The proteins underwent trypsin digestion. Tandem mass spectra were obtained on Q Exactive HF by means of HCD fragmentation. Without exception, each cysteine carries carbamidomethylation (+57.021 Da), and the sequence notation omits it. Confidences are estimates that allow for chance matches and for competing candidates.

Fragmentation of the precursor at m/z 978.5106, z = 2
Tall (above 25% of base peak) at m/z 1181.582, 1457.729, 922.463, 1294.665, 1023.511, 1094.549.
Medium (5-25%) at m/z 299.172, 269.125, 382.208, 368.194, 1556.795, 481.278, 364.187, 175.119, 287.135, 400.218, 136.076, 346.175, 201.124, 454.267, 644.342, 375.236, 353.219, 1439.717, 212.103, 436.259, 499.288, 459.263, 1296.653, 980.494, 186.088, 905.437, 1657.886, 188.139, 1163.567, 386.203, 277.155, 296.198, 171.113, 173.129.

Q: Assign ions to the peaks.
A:
ion	m/z
y1	175.119
y3	375.236
y8	922.463
y9	1023.511
y10	1094.549
y11	1181.582
y12	1294.665
y13	1457.729
y14	1556.795
b2	171.113
b3	299.172
b4	400.218
b5	499.288
y8-NH3	905.437
y11-H2O	1163.567
y13-H2O	1439.717
b4-H2O	382.208
b5-H2O	481.278
b6-H2O	644.342
internal TV-CO	173.129
internal GQ	186.088
internal TV	201.124
internal GQT-H2O	269.125
internal YL	277.155
internal GQT	287.135
internal TVY-H2O	346.175
internal TVY	364.187
internal GQTV	386.203
Y immonium	136.076

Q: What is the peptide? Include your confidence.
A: IGQTVYLSATPGTYELSR
Assignment confidence: secure
Competing matches: nothing close